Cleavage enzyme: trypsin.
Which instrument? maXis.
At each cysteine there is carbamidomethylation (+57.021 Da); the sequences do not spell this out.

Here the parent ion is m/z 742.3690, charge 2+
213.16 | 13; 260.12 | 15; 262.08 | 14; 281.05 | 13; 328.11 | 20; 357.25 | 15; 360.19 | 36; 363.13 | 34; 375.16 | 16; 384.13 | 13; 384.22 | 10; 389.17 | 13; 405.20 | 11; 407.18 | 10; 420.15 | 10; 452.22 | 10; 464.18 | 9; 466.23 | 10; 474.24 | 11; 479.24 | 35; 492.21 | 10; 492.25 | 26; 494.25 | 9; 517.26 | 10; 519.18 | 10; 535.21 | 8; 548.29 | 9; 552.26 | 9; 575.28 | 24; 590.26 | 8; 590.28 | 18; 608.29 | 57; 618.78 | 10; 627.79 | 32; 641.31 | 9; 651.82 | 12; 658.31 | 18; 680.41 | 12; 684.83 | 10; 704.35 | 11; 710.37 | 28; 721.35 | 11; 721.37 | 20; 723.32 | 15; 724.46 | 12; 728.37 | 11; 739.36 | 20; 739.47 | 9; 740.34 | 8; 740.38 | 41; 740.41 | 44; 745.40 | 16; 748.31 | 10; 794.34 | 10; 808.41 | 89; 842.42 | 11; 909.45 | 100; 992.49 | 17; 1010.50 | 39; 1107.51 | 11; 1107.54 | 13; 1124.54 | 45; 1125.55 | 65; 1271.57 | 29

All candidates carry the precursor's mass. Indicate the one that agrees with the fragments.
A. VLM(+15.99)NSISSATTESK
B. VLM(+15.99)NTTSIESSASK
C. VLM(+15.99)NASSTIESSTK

B, namely VLM(+15.99)NTTSIESSASK. The counts of b and y ions that match are 6 for A, 12 for B and 6 for C.

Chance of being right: 99%
Explained peaks:
- 213.16: b2
- 262.08: M(+15.99)N internal
- 360.19: b3
- 363.13: M(+15.99)NT internal
- 464.18: M(+15.99)NTT internal
- 474.24: b4
- 479.24: y5
- 575.28: b5
- 590.28: y6-H2O
- 608.29: y6
- 627.79: y12-NH3++
- 658.31: b6-H2O
- 704.35: y7-NH3
- 710.37: precursor-CH4SO++
- 721.37: y7
- 808.41: y8
- 909.45: y9
- 992.49: y10-H2O
- 1010.50: y10
- 1107.51: y11-NH3
- 1124.54: y11
- 1271.57: y12